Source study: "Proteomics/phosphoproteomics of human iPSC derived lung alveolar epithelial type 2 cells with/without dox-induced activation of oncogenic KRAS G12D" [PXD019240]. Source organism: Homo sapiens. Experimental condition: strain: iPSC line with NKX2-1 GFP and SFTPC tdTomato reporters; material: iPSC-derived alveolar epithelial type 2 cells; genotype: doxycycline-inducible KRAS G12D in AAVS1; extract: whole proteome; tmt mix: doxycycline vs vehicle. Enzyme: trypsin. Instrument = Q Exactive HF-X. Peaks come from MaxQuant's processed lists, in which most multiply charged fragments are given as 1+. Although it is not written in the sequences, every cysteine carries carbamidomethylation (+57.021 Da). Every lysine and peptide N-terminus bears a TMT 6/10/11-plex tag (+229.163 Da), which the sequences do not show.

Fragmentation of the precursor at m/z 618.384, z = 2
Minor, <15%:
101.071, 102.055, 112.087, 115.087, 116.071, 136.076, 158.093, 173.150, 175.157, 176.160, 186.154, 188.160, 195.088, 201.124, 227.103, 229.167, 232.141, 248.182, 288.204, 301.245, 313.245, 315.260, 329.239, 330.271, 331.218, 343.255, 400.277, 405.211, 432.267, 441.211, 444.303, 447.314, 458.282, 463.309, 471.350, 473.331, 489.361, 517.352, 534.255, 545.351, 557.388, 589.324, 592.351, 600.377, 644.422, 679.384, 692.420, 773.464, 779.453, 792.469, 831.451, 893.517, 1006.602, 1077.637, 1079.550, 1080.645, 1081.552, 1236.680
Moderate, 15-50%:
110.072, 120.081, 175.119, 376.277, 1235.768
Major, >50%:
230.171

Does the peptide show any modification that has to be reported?
None to report.

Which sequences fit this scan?
LTLSESK [secure]

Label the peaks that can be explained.
102.06: E immonium
230.17: tag ion
315.26: a1
343.26: b1
376.28: y1
444.30: b2
463.31: y2
557.39: b3
592.35: y3
644.42: b4
679.38: y4
773.46: b5
792.47: y5
893.52: y6
1235.77: prec

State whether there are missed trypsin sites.
None present.

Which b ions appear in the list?
b1, b2, b3, b4 and b5.

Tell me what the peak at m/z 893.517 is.
Identity of m/z 893.517: y6 - the last 6 residues (TLSESK), charge 1+.

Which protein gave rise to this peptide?
Centrosomal protein of 135 kDa (CEP135, Q66GS9), residues 1065 to 1071.